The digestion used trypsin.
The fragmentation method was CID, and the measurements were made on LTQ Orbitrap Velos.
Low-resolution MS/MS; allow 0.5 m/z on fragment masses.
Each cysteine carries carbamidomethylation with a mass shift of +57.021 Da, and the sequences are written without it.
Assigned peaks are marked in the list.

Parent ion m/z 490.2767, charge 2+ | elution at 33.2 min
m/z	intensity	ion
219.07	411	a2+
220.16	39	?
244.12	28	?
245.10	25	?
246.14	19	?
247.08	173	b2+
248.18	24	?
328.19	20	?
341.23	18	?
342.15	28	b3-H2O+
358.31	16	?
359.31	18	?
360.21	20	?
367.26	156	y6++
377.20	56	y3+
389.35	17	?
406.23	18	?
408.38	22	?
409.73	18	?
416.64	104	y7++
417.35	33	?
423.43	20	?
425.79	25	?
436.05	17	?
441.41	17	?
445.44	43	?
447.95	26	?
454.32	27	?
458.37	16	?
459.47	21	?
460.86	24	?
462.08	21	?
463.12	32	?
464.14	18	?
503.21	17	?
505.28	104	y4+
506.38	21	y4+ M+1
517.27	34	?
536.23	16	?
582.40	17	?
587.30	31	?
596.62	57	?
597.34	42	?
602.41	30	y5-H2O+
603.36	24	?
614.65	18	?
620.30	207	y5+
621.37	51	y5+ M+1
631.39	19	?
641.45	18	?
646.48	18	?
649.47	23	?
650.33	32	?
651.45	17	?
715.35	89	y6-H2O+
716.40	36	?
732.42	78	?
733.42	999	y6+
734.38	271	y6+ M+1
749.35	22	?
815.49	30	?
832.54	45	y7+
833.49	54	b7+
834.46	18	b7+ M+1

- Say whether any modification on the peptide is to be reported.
  No modification to report.

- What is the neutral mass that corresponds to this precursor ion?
  Mass (neutral) 978.539 Da, computed as (m/z − 1.00728) × 2.

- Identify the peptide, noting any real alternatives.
  FVLDKTEK
ID confidence: almost certain, 98%

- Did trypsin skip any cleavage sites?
  Missed after K5; count 1.

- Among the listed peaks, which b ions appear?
  b2 and b7.

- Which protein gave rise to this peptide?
  Uncharacterized protein (mhp493, Q600G2, Mesomycoplasma hyopneumoniae), residues 646 to 653.

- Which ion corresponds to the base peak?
  The ion observed at m/z 733.42 is y6+. It represents the last 6 residues (LDKTEK), charge 1+.